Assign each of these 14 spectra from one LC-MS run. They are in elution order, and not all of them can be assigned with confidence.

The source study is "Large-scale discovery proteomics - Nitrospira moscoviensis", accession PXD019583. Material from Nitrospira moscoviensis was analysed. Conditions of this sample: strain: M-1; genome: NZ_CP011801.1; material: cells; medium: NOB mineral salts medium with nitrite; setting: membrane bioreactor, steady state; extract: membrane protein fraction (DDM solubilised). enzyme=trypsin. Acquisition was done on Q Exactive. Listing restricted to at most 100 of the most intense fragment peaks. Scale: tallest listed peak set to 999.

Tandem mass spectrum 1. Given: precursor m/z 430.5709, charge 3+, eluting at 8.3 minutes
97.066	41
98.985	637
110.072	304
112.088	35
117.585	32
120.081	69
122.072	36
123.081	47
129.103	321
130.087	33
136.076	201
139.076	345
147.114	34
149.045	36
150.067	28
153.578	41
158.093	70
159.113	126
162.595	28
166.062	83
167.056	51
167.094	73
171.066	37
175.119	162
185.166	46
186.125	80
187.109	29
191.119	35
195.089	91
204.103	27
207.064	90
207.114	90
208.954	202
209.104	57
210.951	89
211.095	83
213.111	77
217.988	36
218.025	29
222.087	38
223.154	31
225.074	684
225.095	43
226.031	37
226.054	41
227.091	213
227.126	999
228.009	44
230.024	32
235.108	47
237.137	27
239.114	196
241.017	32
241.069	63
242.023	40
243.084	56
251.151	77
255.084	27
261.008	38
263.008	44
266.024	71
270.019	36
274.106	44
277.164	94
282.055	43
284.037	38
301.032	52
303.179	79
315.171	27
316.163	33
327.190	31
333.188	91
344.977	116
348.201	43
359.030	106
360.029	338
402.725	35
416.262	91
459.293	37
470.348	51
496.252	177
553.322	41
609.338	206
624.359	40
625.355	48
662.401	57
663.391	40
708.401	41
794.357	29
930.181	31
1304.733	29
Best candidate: THASGKVLYSAR
Certainty: very likely
PTMs: none | Precursor error: +1.6 ppm
Assignments:
ion	m/z
imm H	110.072
y5	609.338
imm Y	136.076
b2	239.114
y4	496.252
y1	175.119
y3	333.188
y1-17	158.093
y6	708.401
imm R-17	112.088
y3-17	316.163

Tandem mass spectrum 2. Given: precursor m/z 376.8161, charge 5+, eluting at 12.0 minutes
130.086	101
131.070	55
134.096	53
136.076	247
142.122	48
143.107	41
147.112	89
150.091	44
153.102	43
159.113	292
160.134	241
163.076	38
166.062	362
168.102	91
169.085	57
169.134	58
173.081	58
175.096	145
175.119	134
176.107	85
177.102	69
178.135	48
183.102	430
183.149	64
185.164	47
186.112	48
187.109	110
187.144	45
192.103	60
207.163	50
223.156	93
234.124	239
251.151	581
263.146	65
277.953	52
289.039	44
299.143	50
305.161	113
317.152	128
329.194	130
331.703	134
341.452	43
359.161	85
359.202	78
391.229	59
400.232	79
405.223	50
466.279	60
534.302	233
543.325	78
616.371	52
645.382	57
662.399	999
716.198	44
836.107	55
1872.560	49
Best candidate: unassigned

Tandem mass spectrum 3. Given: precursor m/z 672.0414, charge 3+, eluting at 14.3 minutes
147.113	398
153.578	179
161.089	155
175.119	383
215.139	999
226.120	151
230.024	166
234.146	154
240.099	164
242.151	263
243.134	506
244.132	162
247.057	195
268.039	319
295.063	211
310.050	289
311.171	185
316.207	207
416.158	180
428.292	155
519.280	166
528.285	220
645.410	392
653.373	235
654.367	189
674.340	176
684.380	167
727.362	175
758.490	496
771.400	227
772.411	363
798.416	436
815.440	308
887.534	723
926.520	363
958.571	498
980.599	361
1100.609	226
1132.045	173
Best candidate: no confident match

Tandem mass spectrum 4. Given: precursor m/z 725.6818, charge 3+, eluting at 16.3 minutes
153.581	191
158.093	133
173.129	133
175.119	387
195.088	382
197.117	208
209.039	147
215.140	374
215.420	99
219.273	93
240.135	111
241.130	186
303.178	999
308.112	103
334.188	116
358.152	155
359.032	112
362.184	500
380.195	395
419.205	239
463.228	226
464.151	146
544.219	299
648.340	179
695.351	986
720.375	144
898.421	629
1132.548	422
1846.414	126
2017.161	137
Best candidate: none found

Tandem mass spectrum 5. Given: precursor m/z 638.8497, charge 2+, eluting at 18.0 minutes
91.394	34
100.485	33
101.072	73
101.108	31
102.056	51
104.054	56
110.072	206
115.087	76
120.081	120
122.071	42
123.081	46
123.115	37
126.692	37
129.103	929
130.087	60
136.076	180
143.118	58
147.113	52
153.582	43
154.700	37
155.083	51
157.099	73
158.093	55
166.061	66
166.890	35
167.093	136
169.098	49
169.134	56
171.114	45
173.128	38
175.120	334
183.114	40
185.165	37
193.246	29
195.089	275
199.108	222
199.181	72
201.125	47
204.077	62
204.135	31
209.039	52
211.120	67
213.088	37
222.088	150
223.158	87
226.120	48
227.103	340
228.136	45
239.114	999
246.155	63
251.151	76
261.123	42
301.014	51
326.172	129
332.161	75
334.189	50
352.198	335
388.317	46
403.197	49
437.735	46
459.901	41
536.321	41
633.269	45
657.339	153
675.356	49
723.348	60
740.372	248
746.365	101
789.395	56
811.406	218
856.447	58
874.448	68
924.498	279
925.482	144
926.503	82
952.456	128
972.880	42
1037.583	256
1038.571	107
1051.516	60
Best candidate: no reliable match

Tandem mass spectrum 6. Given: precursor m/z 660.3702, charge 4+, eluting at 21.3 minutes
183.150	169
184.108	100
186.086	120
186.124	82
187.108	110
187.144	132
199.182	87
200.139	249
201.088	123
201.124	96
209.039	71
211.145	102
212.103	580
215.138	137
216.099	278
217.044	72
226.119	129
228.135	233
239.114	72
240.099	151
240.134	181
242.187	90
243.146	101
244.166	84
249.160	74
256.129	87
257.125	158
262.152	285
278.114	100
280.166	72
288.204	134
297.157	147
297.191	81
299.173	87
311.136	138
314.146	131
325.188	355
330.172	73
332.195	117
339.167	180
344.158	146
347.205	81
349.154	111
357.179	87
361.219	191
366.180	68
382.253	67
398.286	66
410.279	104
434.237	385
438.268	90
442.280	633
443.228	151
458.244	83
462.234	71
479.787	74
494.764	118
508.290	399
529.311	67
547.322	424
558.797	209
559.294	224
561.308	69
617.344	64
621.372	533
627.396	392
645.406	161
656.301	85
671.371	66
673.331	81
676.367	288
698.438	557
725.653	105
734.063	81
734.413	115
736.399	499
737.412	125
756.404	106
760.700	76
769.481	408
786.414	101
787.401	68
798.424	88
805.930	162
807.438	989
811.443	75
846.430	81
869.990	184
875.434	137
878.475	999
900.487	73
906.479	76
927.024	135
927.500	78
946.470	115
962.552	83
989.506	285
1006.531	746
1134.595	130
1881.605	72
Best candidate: no reliable match

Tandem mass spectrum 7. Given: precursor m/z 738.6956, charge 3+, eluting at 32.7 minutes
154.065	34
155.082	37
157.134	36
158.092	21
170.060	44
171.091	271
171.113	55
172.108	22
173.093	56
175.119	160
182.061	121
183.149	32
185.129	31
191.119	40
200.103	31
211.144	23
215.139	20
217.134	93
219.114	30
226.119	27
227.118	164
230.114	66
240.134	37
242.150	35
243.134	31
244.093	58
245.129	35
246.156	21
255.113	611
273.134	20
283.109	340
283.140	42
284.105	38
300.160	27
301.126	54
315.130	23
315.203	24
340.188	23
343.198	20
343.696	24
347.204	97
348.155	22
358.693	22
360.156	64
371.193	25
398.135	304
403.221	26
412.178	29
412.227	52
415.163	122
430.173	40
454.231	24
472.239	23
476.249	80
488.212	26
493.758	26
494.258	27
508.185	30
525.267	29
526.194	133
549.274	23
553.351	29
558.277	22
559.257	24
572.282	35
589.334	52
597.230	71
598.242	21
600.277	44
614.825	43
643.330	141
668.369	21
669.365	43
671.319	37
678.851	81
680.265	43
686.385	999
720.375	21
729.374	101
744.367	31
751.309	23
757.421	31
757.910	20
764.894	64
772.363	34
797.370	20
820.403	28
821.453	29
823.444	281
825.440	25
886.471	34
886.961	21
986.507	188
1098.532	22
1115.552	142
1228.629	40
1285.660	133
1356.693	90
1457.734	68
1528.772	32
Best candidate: unidentified

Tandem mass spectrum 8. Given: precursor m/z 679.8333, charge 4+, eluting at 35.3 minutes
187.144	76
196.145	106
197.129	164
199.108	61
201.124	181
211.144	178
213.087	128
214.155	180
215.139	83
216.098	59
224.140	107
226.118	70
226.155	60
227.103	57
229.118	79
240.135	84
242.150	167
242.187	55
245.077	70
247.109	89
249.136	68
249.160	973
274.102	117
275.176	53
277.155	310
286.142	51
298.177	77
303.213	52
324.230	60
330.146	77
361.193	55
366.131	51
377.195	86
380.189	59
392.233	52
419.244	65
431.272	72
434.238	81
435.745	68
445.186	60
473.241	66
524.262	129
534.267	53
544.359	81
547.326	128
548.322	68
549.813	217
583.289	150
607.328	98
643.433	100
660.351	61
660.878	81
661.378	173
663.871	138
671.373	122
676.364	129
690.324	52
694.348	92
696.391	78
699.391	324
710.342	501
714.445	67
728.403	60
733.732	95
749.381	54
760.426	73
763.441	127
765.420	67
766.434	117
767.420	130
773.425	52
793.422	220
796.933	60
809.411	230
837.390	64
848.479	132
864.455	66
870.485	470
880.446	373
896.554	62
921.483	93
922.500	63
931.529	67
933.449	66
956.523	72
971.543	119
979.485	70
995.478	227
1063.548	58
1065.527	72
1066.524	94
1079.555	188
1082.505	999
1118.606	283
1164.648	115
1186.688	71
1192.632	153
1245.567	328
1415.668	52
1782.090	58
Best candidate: unknown

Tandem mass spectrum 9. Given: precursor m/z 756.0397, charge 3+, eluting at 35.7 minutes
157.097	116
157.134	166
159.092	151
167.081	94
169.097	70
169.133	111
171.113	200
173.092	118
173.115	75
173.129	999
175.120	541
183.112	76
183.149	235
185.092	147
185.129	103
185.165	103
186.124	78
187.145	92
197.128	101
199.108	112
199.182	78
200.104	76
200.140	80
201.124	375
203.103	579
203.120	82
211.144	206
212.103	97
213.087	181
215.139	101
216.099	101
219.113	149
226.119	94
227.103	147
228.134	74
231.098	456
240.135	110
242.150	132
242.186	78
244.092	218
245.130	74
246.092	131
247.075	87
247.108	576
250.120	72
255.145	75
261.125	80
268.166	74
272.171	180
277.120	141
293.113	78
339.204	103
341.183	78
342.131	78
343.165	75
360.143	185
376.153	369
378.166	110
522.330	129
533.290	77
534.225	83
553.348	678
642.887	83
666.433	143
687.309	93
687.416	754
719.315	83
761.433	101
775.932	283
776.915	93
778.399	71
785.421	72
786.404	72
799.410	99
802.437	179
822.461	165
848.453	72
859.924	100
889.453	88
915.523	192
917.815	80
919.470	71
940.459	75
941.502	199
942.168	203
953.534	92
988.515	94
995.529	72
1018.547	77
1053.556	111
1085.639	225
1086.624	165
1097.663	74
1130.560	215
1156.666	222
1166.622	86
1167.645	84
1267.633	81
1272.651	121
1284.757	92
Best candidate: unknown

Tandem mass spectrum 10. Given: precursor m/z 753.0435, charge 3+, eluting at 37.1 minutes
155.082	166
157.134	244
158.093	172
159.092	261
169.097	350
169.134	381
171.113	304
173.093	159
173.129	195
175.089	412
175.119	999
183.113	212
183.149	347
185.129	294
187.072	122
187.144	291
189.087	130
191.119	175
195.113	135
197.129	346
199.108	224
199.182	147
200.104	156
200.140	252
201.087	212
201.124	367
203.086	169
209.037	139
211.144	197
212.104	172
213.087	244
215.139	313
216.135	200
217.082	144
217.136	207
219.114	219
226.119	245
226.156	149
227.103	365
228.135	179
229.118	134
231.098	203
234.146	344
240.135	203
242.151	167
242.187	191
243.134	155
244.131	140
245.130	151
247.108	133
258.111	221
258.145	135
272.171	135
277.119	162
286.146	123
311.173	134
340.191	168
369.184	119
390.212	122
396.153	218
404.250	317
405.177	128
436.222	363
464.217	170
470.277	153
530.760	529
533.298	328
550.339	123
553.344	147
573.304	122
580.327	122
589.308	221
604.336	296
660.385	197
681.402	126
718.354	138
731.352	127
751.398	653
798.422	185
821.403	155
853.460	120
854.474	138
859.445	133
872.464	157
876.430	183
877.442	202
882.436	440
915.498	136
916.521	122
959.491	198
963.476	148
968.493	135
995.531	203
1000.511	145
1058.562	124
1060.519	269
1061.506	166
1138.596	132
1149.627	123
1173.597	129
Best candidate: MAPPFKQAEFDIMFAEGISK
Certainty: near certain
PTMs: none | Precursor error: +5.7 ppm
Assignments:
ion	m/z
y7	751.398
y8	882.436
a2	175.089
b8^2	436.222
y2	234.146
y5	533.298
y4	404.250
y6	604.336
y9	995.531
y2-18	216.135
b2	203.086
b9	1000.511
y5-18^2	258.145

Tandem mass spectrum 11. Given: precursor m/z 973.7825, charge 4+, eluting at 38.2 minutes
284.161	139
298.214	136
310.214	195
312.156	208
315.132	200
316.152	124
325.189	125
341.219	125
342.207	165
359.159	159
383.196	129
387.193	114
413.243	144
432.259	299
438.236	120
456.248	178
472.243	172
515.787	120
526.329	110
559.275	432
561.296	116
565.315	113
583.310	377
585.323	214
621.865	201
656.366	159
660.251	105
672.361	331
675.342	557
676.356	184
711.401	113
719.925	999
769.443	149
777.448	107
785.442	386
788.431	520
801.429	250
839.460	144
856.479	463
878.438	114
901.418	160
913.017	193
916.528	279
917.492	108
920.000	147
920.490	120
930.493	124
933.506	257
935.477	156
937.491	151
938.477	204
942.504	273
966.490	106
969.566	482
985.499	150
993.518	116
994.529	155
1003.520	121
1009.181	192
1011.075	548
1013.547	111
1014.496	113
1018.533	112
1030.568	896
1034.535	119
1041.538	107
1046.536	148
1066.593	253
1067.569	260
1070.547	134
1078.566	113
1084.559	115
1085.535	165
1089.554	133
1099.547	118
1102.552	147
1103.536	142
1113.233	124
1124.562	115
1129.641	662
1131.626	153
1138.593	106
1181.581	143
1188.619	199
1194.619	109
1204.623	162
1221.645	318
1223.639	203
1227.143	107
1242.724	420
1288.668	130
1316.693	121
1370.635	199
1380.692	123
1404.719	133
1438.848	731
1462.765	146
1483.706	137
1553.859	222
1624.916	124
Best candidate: none found

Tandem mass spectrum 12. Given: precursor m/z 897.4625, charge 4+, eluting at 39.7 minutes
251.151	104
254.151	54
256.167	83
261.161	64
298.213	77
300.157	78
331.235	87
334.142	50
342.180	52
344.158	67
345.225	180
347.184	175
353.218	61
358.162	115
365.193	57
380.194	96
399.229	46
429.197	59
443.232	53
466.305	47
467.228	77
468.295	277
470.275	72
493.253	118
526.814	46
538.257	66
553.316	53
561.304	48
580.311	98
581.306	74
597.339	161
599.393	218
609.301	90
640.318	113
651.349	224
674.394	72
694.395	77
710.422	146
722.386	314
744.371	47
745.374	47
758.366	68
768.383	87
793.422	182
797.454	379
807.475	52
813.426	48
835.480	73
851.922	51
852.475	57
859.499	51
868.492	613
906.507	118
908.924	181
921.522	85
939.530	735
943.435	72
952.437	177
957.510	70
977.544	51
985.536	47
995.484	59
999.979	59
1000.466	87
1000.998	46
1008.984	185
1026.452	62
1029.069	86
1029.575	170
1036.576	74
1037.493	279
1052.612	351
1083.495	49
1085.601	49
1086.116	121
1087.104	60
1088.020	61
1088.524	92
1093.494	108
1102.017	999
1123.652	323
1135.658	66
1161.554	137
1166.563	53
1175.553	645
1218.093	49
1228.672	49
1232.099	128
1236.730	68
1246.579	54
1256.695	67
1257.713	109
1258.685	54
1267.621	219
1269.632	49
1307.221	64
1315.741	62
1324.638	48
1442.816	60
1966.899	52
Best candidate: no confident match

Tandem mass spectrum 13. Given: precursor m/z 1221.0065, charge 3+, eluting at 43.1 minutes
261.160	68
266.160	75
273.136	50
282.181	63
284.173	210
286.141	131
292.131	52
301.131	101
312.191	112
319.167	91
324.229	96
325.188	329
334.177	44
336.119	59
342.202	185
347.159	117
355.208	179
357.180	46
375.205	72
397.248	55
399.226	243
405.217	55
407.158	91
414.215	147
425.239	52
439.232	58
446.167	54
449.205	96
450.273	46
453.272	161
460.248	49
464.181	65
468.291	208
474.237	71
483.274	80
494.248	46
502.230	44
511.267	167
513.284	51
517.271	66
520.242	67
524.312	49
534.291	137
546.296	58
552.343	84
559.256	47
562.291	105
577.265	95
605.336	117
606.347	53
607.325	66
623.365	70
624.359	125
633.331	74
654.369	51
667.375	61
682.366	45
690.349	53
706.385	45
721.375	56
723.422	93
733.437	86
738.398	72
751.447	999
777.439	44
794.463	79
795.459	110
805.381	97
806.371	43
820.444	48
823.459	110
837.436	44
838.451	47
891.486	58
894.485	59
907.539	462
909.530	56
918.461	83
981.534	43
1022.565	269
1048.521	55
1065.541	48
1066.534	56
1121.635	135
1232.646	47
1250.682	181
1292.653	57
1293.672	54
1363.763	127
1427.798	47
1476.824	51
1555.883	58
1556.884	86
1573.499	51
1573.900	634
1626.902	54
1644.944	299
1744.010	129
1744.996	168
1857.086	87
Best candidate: not identified

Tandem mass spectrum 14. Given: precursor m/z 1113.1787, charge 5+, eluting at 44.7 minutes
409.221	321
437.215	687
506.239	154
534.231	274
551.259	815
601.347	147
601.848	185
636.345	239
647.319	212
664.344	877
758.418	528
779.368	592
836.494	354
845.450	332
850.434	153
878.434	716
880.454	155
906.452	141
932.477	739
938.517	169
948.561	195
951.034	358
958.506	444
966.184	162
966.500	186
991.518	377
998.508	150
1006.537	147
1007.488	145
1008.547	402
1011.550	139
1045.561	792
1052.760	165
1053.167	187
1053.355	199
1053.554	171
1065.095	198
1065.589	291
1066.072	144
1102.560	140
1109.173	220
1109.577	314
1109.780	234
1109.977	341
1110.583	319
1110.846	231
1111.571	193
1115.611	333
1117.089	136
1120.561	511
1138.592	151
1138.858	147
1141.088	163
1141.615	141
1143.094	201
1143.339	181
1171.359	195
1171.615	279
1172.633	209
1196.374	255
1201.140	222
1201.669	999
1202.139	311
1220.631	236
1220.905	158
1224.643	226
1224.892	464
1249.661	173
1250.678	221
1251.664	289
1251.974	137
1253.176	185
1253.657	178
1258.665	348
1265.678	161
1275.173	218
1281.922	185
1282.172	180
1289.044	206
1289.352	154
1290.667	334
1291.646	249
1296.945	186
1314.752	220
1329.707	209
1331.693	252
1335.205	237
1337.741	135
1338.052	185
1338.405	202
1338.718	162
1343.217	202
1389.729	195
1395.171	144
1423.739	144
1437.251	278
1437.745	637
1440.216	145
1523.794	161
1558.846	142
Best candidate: not identified